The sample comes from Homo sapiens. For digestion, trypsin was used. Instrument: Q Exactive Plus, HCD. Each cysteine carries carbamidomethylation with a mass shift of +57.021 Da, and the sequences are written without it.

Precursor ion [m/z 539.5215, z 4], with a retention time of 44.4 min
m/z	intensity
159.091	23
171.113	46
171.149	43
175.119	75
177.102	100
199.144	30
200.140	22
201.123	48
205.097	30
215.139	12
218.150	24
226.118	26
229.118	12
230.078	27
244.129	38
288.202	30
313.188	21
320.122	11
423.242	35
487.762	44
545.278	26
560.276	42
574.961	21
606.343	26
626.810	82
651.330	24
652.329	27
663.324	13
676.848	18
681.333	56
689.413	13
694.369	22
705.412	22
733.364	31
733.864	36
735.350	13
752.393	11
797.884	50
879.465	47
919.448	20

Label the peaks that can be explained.
175.119 -> y1, 288.202 -> y2, 423.242 -> y6^2, 487.762 -> y7^2, 545.278 -> y8^2, 626.810 -> y9^2, 733.364 -> y11^2, 797.884 -> y12^2, 574.961 -> y13^3, 919.448 -> y14^2, 681.333 -> y16^3, 171.113 -> b2, 320.122 -> internal GFD, 733.864 -> y11^2 iso1

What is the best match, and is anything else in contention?
LGFDKENVYDELRQCIR
Probability correct: 0.99

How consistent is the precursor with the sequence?
Theoretical m/z 539.5205; mass error +1.9 ppm.

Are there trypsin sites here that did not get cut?
2 missed, following K5 and R13.

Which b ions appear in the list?
b2.

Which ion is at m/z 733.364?
The peak at m/z 733.364 is y11^2: the last 11 residues (NVYDELRQCIR), charge 2+.